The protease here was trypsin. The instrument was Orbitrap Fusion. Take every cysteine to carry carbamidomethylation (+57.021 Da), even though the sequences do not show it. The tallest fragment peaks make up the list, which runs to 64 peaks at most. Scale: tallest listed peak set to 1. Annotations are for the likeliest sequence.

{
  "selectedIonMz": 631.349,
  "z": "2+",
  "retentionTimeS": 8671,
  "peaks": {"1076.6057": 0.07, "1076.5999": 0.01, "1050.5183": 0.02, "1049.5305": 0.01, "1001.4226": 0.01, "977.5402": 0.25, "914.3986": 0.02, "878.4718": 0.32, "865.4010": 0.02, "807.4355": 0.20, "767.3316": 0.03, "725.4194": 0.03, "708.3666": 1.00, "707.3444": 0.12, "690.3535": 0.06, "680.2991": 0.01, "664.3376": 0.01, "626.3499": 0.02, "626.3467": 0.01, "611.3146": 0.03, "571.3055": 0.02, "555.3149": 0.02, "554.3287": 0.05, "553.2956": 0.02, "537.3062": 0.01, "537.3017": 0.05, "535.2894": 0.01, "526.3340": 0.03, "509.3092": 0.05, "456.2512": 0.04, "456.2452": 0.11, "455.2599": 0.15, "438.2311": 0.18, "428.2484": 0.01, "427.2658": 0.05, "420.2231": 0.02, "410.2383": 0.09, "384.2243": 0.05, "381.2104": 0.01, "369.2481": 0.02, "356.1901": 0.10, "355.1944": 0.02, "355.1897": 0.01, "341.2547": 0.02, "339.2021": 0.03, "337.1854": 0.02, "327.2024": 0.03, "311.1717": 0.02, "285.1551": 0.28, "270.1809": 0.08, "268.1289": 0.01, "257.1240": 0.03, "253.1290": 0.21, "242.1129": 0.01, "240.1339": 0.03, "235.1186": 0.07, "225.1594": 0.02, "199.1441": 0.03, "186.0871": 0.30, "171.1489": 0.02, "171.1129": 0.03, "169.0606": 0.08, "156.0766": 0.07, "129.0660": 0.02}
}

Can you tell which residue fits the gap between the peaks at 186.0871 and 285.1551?
The two peaks differ by 99.0680; this matches valine (V), residue mass 99.0684.

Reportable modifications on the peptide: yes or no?
Negative.

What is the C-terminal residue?
Histidine, written H.

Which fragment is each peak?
{"156.0766": "y(1) +H", "253.1290": "y(2) +P", "611.3146": "y(6)", "708.3666": "y(7) +P", "807.4355": "y(8) +V", "878.4718": "y(9) +A", "977.5402": "y(10) +V", "1076.6057": "y(11) +V", "186.0871": "b(2) +GQ", "285.1551": "b(3) +V", "384.2243": "b(4) +V", "455.2599": "b(5) +A", "554.3287": "b(6) +V", "235.1186": "y(2)-H2O", "690.3535": "y(7)-H2O", "169.0606": "b(2)-NH3", "268.1289": "b(3)-NH3", "438.2311": "b(5)-NH3", "537.3017": "b(6)-NH3", "427.2658": "a(5)", "526.3340": "a(6)", "171.1129": "int. VA", "171.1489": "int. VV-CO", "199.1441": "int. VV", "242.1129": "int. PGS", "270.1809": "int. VVA", "327.2024": "int. QVV", "355.1944": "int. PGSI", "369.2481": "int. VVAV", "456.2452": "int. PGSIT", "553.2956": "int. PGSITP"}

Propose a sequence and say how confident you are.
GQVVAVPGSITPH, probability 99%

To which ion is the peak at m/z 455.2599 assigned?
The peak at m/z 455.2599 is the ion b(5), which here means the first 5 residues (GQVVA), charge 1+.

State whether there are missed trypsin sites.
None were missed.

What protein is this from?
Elongation factor Tu (tuf, A0A6N2SEV4), residues 292 to 304.

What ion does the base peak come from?
The peak at m/z 708.3666 is assigned to y(7), which represents the last 7 residues (PGSITPH), charge 1+.